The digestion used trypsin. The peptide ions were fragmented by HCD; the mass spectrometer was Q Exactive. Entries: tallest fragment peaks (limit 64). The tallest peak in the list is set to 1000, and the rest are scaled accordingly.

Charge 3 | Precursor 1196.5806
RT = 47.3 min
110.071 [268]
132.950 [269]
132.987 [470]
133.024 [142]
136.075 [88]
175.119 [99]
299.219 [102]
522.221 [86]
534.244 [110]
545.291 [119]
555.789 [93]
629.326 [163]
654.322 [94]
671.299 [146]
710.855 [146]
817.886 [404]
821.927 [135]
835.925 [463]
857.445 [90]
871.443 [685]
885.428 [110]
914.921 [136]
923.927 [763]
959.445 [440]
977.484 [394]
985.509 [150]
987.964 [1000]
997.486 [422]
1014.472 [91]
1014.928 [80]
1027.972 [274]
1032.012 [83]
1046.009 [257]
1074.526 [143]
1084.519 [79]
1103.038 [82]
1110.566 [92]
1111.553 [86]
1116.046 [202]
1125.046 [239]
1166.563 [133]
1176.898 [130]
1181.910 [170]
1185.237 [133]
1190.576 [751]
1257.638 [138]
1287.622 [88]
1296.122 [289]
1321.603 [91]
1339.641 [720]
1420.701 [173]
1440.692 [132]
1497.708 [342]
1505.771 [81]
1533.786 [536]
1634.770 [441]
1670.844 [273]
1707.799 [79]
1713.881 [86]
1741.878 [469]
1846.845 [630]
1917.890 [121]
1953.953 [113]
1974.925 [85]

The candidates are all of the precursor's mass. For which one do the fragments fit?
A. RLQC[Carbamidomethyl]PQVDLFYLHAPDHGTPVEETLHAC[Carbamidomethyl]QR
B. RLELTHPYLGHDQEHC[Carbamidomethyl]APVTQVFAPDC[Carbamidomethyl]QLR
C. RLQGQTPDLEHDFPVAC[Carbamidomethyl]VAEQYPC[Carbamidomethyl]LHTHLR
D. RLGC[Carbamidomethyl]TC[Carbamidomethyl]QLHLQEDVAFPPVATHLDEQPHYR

Result: A, RLQC[Carbamidomethyl]PQVDLFYLHAPDHGTPVEETLHAC[Carbamidomethyl]QR. b and y ion matches: 35 for A, 2 for B, 5 for C and 3 for D.

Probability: 99%
Peak assignments: y1 = 175.119, y4 = 534.244, y5 = 671.299, y7 = 885.428, y8 = 1014.472, y11 = 1339.641, y12 = 1440.692, y13 = 1497.708, y14 = 1634.770, y14^2+ = 817.886, y16 = 1846.845, y16^2+ = 923.927, y17 = 1917.890, y17^2+ = 959.445, y18^2+ = 1027.972, y19^2+ = 1084.519, y22^2+ = 1296.122, b8 = 997.486, b9 = 1110.566, b9^2+ = 555.789, b10 = 1257.638, b10^2+ = 629.326, b11 = 1420.701, b11^2+ = 710.855, b12 = 1533.786, b13 = 1670.844, b13^2+ = 835.925, b14 = 1741.878, b14^2+ = 871.443, b16 = 1953.953, b16^2+ = 977.484, b17^2+ = 1046.009, b18^2+ = 1074.526, b19^2+ = 1125.046, b22^2+ = 1287.622, y16-H2O^2+ = 914.921, y29-NH3^2+ = 1707.799, b19-H2O^2+ = 1116.046, a14 = 1713.881, prec-H2O^3+ = 1190.576, H immonium = 110.071, Y immonium = 136.075